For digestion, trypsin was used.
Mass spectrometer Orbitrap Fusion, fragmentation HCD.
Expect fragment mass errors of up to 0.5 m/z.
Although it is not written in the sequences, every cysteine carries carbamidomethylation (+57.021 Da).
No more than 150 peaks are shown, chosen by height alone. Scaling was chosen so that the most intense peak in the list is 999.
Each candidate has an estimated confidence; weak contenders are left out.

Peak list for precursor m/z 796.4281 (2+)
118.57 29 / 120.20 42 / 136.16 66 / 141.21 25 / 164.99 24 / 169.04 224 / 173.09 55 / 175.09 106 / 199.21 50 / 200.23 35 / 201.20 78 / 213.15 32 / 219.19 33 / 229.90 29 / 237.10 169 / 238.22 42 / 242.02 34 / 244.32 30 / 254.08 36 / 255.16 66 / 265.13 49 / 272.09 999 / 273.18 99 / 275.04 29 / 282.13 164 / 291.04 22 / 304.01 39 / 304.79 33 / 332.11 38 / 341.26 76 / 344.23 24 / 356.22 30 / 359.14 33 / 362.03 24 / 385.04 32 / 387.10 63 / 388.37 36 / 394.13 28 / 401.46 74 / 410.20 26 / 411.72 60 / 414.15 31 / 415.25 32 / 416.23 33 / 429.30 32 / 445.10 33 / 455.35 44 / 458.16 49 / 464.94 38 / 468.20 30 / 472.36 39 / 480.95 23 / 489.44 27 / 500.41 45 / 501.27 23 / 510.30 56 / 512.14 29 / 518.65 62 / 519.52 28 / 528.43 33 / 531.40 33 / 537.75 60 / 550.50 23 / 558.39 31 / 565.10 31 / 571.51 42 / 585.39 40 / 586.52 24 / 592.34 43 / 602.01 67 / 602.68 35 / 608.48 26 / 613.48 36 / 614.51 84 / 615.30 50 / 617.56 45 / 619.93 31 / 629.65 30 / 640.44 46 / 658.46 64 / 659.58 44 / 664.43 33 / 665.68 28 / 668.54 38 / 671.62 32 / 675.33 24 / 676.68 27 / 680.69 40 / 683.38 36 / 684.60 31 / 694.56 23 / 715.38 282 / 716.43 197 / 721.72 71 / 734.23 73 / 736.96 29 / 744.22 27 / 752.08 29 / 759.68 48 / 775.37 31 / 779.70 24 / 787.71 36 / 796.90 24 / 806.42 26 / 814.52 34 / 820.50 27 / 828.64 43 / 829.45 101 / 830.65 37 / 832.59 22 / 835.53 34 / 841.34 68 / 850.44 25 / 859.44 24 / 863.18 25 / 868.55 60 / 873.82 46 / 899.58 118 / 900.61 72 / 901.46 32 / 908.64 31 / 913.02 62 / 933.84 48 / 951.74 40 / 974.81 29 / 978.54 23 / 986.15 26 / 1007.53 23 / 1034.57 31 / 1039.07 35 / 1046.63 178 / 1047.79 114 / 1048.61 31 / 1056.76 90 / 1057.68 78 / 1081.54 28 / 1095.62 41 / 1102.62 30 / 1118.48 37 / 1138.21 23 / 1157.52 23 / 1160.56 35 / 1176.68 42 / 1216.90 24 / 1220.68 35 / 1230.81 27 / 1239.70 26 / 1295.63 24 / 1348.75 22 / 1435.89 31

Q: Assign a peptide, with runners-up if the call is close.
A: TYPAIFALGGLTDPR, 0.99

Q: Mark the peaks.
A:
120.20 F immonium
136.16 Y immonium
175.09 y1
237.10 a2
265.13 b2
272.09 y2
344.23 b3-18
387.10 y3
415.25 b4-18
658.46 y6
675.33 b6-18
715.38 y7
859.44 b8-18
899.58 y9
900.61 y9 13C
1046.63 y10
1047.79 y10 13C